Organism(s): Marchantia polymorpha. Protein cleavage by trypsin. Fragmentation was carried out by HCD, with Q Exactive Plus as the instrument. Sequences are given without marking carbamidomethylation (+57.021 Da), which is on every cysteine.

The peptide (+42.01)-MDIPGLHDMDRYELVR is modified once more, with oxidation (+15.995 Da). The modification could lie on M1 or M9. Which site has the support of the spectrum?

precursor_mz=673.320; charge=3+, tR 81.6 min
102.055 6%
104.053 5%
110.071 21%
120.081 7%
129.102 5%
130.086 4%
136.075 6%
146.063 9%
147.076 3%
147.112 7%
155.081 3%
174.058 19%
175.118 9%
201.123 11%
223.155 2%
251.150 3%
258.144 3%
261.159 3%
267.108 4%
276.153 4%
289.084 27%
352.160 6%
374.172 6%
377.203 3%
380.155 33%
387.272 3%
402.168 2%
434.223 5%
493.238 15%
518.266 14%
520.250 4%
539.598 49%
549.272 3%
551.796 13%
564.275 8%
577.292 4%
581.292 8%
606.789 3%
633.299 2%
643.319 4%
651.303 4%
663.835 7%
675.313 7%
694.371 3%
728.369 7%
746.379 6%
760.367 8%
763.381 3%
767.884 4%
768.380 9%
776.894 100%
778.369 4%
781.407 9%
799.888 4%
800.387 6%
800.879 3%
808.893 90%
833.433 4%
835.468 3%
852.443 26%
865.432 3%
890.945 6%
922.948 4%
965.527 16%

Looking at b1+ at 174.058, b2+ at 289.084 and y13++ at 808.893, the match is with M9, not with M1. The modification lies on M9, hence (+42.01)-MDIPGLHDM(+15.99)DRYELVR.

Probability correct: 0.99
Peak identities: 175.12 -> y1+, 387.27 -> y3+, 835.47 -> y6+, 549.27 -> y8++, 606.79 -> y9++, 675.31 -> y10++, 760.37 -> y12++, 808.89 -> y13++, 539.60 -> y13+++, 865.43 -> y14++, 577.29 -> y14+++, 922.95 -> y15++, 174.06 -> b1+, 289.08 -> b2+, 402.17 -> b3+, 643.32 -> y10-CH4SO++, 728.37 -> y12-CH4SO++, 776.89 -> y13-CH4SO++, 799.89 -> y13-H2O++, 800.39 -> y13-NH3++, 833.43 -> y14-CH4SO++, 890.95 -> y15-CH4SO++, 146.06 -> a1+, 374.17 -> a3+, 520.25 -> int PGLHD, 102.06 -> immonium E, 104.05 -> immonium M, 110.07 -> immonium H, 136.08 -> immonium Y